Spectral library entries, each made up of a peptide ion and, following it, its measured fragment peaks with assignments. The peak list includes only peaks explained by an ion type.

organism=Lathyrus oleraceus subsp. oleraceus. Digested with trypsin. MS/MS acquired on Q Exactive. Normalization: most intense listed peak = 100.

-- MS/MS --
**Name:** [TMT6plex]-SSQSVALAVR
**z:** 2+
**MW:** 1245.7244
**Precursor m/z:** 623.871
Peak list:
175.1191 / 27 y1
230.1700 / 100 whole tag
317.2024 / 7 b1
358.2281 / 33 y7++
532.2888 / 6 b3
601.3157 / 10 b4-H2O
619.3236 / 23 b4
690.3979 / 11 a5
718.3947 / 9 b5
789.4291 / 43 b6
902.5183 / 11 b7
973.5555 / 7 b8
1246.7275 / 55 parent
Confidence: secure

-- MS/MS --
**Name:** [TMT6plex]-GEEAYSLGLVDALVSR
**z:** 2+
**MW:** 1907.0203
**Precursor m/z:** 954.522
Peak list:
136.0757 / 15 Y immonium
175.1191 / 37 y1
230.1703 / 96 whole tag
245.1251 / 12 y2-NH3
287.1915 / 17 b1
300.1557 / 9 internal-DAL
388.2382 / 21 a2
416.2332 / 17 b2
517.2802 / 24 a3
545.2765 / 40 b3
545.3405 / 100 y5
616.3138 / 39 b4
660.3713 / 9 y6
779.3748 / 17 b5
838.4142 / 13 a6
848.4037 / 19 b6-H2O
866.4086 / 28 b6
1036.5093 / 62 b8
Confidence: secure

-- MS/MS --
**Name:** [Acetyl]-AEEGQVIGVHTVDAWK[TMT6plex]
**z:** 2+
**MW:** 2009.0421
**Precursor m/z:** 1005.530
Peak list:
110.0716 / 54 H immonium
114.0553 / 28 b1
186.0874 / 38 internal-GQ
230.1702 / 51 whole tag
237.1341 / 8 internal-VH
239.1138 / 20 internal-HT
241.0818 / 25 internal-EE-H2O
243.0976 / 71 b2
259.0925 / 57 internal-EE
285.1559 / 8 internal-GQV
294.1562 / 13 internal-GVH
297.1196 / 32 internal-EGQ-H2O
298.1036 / 9 internal-EEG-H2O
315.1298 / 39 internal-EGQ
316.1143 / 22 internal-EEG
372.1401 / 89 b3
376.2755 / 65 y1
429.1615 / 59 b4
444.1729 / 12 internal-EEGQ
453.2101 / 9 internal-HTVD
557.2200 / 20 b5
562.3550 / 45 y2
633.3920 / 100 y3
656.2872 / 33 b6
748.4198 / 52 y4
847.4883 / 40 y5
948.5337 / 43 y6
1067.5872 / 11 y7-H2O
1085.5963 / 35 y7
1241.6840 / 9 y9
1354.7661 / 10 y10
Confidence: secure

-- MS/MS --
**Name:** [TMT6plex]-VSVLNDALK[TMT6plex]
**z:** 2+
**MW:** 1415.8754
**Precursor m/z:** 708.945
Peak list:
230.1701 / 100 whole tag
301.2436 / 23 a1
329.2384 / 22 b1
343.1613 / 3 internal-LND
376.2755 / 36 y1
388.2748 / 4 a2
398.2596 / 4 b2-H2O
416.2705 / 30 b2
487.3451 / 14 a3
489.3600 / 7 y2
497.3291 / 5 b3-H2O
515.3389 / 24 b3
560.3970 / 32 y3
628.4227 / 10 b4
675.4255 / 6 y4
742.4651 / 6 b5
789.4700 / 7 y5
857.4921 / 39 b6
902.5506 / 6 y6
928.5340 / 10 b7
1041.6191 / 4 b8
1088.6499 / 12 y8
1416.8845 / 23 parent
Confidence: secure